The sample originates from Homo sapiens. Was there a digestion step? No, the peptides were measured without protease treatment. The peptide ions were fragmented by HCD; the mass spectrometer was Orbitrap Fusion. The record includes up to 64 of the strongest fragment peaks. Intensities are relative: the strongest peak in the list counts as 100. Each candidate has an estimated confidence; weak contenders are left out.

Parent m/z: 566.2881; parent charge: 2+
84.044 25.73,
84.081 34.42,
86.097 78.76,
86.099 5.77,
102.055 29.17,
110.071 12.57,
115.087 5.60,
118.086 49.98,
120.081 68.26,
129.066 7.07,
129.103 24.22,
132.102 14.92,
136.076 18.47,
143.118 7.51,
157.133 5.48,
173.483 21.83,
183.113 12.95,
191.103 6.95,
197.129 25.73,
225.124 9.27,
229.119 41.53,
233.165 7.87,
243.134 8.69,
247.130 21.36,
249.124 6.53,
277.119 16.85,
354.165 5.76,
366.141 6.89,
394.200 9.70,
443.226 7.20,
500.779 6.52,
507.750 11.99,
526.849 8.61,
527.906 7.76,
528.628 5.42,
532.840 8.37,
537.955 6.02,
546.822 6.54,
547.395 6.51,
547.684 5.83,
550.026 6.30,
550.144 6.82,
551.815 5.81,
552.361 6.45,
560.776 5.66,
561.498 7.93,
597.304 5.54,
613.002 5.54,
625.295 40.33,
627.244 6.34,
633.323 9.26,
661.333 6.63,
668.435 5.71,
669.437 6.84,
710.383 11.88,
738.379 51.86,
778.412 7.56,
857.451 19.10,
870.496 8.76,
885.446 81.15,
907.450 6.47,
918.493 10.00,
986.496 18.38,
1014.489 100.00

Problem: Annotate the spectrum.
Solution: y(1) +V = 118.09, y(2) +E = 247.13, y(3) +F = 394.20, y(6) +DRI = 778.41, y(7) +E = 907.45, b(2) +[Gln->pyro-Glu]-QI = 225.12, b(3) +E = 354.17, b(5) +DR = 625.30, b(6) +I = 738.38, b(7) +F = 885.45, b(7)^2 = 443.23, b(8) +E = 1014.49, b(8)^2 = 507.75, y(2)-H2O = 229.12, a(1) = 84.04, a(2) = 197.13, a(5) = 597.30, a(6) = 710.38, a(7) = 857.45, a(8) = 986.50, int(IE) = 243.13, int(FE-CO) = 249.12, int(FE) = 277.12, immonium L/I = 86.10, immonium E = 102.06, immonium F = 120.08

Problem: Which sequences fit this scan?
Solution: [Gln->pyro-Glu]-QIEDRIFEV (confident, 99%)

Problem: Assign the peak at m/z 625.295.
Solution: m/z 625.295, ion b(5), the first 5 residues (QIEDR), charge 1+.

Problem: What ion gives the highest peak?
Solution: m/z 1014.489 = b(8); the first 8 residues (QIEDRIFE), charge 1+.

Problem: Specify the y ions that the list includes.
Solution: y1, y2, y3, y6 and y7.